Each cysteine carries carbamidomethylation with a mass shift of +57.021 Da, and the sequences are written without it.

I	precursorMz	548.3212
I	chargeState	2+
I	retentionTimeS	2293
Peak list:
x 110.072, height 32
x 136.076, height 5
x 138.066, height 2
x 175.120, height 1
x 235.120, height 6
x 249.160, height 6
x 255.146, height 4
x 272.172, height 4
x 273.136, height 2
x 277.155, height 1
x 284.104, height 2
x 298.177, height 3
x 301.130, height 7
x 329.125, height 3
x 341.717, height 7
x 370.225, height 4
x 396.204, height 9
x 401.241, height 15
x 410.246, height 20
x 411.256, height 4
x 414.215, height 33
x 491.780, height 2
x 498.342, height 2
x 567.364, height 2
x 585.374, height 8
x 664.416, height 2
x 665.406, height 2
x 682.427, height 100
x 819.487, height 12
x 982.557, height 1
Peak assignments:
ion	m/z
immonium H	110.07
immonium Y	136.08
y1	175.12
internal HP	235.12
a2	249.16
y2-17	255.15
y2	272.17
internal YH-28	273.14
b2	277.16
internal PSL	298.18
internal YH	301.13
y6^2	341.72
b3-18	396.20
y7-18^2	401.24
y7^2	410.25
b3	414.22
y8^2	491.78
y4	498.34
y5-18	567.36
y5	585.37
y6-18	664.42
y6-17	665.41
y6	682.43
y7	819.49
y8	982.56
What it could be:
- IYHPSLLPR | 0.50
- IYHPSILPR | 0.50
Precursor neutral mass: 1094.628 Da

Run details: The sample originates from Homo sapiens. The peptide ions were fragmented by HCD.